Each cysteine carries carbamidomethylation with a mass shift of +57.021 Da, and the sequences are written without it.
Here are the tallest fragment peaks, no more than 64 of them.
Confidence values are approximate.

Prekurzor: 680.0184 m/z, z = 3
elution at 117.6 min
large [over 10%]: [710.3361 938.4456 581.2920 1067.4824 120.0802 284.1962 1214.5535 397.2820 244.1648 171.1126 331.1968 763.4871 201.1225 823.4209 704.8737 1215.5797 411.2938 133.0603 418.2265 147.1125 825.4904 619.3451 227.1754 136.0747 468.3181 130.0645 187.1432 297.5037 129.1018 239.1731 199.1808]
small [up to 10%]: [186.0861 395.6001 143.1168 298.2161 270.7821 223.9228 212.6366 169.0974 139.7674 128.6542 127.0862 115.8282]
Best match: VAIILANEFEDIEYSSPK
Reliability: confident, 99%
Competing matches: none found
PTMs: none; Formula: C93H144N20O31; Mass error: +1.3 ppm; Matched intensity: 72%; Cleavages seen: 13 of 17; Protein match: Uncharacterized protein SAV1875 (SAV1875, P0A0K0); Organism: Staphylococcus aureus; Order not shown by the fragments: V1-A2, L5-E8
Identified fragments: imm(F) 120.0802, y1-H2O 129.1018, imm(Y) 136.0747, a2 143.1168, y1 147.1125, b2 171.1126, internal AN 186.0861, internal II-CO 199.1808, internal II 227.1754, y2 244.1648, b3 284.1962, y3 331.1968, b4 397.2820, internal AIIL 411.2938, y4 418.2265, y5 581.2920, y6 710.3361, y7 823.4209, y8 938.4456, y9 1067.4824, y10 1214.5535

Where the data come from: Organism(s): Staphylococcus aureus. Digested with trypsin. Mass spectrometer used: Orbitrap Fusion Lumos.